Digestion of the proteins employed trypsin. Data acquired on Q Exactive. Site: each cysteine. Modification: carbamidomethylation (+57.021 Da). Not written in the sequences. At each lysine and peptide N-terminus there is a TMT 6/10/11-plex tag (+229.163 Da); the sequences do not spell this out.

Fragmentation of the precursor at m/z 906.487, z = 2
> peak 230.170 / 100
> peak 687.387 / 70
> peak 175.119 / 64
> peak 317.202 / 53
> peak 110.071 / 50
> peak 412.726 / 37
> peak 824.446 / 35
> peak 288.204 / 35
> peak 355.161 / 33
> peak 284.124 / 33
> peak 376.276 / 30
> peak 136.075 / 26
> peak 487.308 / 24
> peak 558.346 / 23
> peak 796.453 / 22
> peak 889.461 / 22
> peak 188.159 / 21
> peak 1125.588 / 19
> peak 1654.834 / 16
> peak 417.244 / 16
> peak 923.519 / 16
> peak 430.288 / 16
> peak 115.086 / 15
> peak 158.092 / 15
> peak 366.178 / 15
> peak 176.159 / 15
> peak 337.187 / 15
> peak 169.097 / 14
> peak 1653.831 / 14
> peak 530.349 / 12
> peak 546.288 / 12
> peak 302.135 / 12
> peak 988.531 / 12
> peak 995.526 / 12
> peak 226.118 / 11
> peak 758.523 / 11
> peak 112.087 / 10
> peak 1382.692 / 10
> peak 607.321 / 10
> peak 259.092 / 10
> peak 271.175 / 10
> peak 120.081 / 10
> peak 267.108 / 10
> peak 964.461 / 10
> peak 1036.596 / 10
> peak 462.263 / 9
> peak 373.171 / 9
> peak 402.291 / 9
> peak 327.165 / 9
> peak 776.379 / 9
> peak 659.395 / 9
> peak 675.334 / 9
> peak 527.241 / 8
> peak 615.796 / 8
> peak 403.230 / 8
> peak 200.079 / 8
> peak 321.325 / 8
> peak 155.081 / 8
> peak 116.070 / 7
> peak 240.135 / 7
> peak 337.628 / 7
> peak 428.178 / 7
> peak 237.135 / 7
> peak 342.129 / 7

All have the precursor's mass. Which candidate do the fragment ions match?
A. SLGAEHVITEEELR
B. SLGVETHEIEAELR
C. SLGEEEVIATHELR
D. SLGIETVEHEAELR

Answer: A
Match counts for b and y ions: 19 for A, 7 for B, 7 for C and 7 for D.

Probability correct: 99%
Assignments: cleaved tag at 230.17; b5+ at 687.39; y1+ at 175.12; b1+ at 317.20; imm(H) at 110.07; b6+ at 824.45; y2+ at 288.20; b3+ at 487.31; b4+ at 558.35; a6+ at 796.45; y7+ at 889.46; y9+ at 1125.59; y3+ at 417.24; b7+ at 923.52; b2+ at 430.29; y1-NH3+ at 158.09; int. EHV at 366.18; a4+ at 530.35; y4+ at 546.29; y8+ at 988.53; imm(R-NH3) at 112.09; y12+ at 1382.69; int. EE at 259.09; y2-NH3+ at 271.18; int. EH at 267.11; b8+ at 1036.60; b7++ at 462.26; a2+ at 402.29; y6+ at 776.38; a5+ at 659.40; y5+ at 675.33; int. HV at 237.14